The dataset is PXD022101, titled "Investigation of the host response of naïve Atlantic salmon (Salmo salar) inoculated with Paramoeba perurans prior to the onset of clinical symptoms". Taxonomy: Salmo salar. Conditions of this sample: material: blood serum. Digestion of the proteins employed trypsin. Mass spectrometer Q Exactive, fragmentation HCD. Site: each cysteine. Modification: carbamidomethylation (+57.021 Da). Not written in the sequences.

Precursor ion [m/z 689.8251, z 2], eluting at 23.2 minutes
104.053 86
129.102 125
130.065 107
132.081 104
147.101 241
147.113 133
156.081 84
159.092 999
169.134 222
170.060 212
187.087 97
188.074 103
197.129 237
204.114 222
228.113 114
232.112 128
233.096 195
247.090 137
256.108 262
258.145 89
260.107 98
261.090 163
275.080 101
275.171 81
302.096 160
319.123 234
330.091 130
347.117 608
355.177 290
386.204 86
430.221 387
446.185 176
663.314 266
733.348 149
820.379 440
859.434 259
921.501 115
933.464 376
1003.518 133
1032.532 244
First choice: WCVLSSNEQQK (prob. 0.99)
Modified residues: only the fixed ones
Chemical formula: C58H91N17O20S
Theoretical neutral mass: 1377.6347 Da
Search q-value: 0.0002
Protein match: Serotransferrin (meltf, A0A1S3KL73)
Organism: Salmo salar
Precursor neutral mass: 1377.636 Da
Stretches of unproven order: W1-C2, S5-Q9
What each peak is:
104.053 86 unassigned
129.102 125 y1-H2O
130.065 107 unassigned
132.081 104 unassigned
147.101 241 unassigned
147.113 133 y1
156.081 84 unassigned
159.092 999 immonium W
169.134 222 unassigned
170.060 212 unassigned
187.087 97 unassigned
188.074 103 unassigned
197.129 237 unassigned
204.114 222 unassigned
228.113 114 unassigned
232.112 128 int. CV-CO
233.096 195 unassigned
247.090 137 unassigned
256.108 262 unassigned
258.145 89 y2-NH3
260.107 98 int. CV
261.090 163 unassigned
275.080 101 unassigned
275.171 81 y2
302.096 160 unassigned
319.123 234 a2
330.091 130 unassigned
347.117 608 b2
355.177 290 unassigned
386.204 86 y3-NH3
430.221 387 unassigned
446.185 176 b3
663.314 266 unassigned
733.348 149 unassigned
820.379 440 y7
859.434 259 unassigned
921.501 115 unassigned
933.464 376 y8
1003.518 133 unassigned
1032.532 244 y9